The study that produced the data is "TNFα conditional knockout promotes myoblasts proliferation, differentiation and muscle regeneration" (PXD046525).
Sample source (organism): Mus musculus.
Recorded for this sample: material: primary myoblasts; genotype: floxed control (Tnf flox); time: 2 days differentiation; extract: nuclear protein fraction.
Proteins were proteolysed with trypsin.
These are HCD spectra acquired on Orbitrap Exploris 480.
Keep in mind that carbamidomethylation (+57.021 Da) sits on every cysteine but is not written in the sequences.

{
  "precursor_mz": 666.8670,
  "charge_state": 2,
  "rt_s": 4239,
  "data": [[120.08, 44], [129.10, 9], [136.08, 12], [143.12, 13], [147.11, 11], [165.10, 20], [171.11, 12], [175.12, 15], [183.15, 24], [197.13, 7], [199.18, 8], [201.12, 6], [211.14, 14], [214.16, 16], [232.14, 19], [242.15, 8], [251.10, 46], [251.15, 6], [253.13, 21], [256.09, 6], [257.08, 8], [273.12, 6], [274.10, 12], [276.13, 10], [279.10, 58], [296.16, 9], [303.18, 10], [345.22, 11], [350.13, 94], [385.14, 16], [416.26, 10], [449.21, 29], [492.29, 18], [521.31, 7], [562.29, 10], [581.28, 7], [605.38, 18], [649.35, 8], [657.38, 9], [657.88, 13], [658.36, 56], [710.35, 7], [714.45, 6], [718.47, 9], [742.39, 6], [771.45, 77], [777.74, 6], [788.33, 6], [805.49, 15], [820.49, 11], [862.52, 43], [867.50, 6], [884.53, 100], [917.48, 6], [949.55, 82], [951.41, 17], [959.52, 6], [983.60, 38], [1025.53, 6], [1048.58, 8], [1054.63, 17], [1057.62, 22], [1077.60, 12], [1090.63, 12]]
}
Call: DYAVILNQLGAR
Probability: 0.99
Mods: none | Elemental formula: C59H97N17O18 | Monoisotopic mass: 1331.7197 Da | Share of listed intensity explained: 52% | Bonds covered: 8 of 11 | From protein: Cullin-7 (Cul7, Q8VE73) | Residues: 720-731 | Species: Mus musculus | Order taken from the database: D1-Y2, N7-Q8, G10-A11
Identified fragments:
y1: 175.12
y3: 303.18
y4: 416.26
y6: 658.36
y7: 771.45
y8: 884.53
y9: 983.60
y9(2+): 492.29
y10: 1054.63
b2: 279.10
b3: 350.13
b4: 449.21
b5: 562.29
b8: 917.48
y8-NH3: 867.50
a2: 251.10
int. AV-CO: 143.12
int. AV: 171.11
int. QL-CO: 214.16
int. QL: 242.15
Y immonium: 136.08